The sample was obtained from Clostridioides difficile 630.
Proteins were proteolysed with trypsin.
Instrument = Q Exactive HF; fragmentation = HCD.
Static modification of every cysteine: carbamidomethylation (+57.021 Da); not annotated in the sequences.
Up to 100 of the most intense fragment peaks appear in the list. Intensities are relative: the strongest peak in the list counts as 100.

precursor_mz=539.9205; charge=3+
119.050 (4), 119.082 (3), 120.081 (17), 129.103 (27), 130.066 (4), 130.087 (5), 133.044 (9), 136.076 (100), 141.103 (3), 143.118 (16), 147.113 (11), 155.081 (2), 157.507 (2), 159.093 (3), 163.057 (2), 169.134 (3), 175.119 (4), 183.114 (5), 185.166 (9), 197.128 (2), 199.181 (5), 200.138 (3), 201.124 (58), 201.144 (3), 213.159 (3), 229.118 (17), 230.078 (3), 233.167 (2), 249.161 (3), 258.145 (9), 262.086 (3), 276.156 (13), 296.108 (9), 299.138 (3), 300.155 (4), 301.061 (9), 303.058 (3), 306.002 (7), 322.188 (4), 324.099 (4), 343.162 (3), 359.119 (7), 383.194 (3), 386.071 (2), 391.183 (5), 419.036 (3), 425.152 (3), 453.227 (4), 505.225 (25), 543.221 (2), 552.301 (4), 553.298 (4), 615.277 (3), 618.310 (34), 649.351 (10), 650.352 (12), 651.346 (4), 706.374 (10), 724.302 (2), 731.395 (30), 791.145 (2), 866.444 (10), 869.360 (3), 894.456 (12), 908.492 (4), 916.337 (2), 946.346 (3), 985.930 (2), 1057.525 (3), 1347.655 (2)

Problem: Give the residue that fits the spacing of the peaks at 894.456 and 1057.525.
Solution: It works out to 163.069, which fits tyrosine (Y) (residue mass 163.063).

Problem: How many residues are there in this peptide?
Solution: 13 residues in total.

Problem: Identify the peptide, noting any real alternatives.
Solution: DLATCYYLINDEK
Posterior probability: 0.99
Also possible: nothing close

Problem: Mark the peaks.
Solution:
  147.113 y1
  276.156 y2
  391.183 y3
  505.225 y4
  618.310 y5
  731.395 y6
  894.456 y7
  1057.525 y8
  229.118 b2
  300.155 b3
  724.302 b6
  129.103 y1-H2O
  130.087 y1-NH3
  258.145 y2-H2O
  130.066 y2-NH3^2
  383.194 b4-H2O
  543.221 b5-H2O
  869.360 b7-H2O
  201.124 a2
  230.078 internal-ND
  262.086 internal-TC
  296.108 internal-CY-CO
  324.099 internal-CY
  343.162 internal-IND
  359.119 internal-NDE
  425.152 internal-TCY
  133.044 Imm-C(cam)
  136.076 Imm-Y

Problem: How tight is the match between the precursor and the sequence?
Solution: Taking 539.9204 as the calculated m/z, the error equals +0.3 ppm.

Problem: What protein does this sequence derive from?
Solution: Glycosyl transferase, family 2 (CD630_33500, Q180J5), residues 234 to 246.

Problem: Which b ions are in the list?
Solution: b2, b3 and b6.